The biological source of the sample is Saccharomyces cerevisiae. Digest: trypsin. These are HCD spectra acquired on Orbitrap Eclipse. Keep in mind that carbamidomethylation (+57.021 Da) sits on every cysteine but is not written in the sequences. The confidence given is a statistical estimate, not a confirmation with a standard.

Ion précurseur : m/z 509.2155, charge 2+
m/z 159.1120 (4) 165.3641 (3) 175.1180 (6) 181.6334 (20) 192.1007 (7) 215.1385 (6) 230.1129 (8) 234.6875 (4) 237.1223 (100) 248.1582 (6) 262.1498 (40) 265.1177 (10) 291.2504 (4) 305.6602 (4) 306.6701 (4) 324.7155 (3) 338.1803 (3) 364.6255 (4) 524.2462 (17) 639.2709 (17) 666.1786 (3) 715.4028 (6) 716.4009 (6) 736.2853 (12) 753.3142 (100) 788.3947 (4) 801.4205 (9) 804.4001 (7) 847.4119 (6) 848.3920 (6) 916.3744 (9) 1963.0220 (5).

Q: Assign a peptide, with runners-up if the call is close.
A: TYNDFDSR
Posterior probability: 0.99
Other contenders: none found

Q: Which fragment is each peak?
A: y1 at 175.1180, y2 at 262.1498, y4 at 524.2462, y5 at 639.2709, y6 at 753.3142, y7 at 916.3744, b2 at 265.1177, y6-NH3 at 736.2853, a2 at 237.1223

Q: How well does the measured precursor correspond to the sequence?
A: The deviation from the calculated m/z of 509.2172 is -3.4 ppm.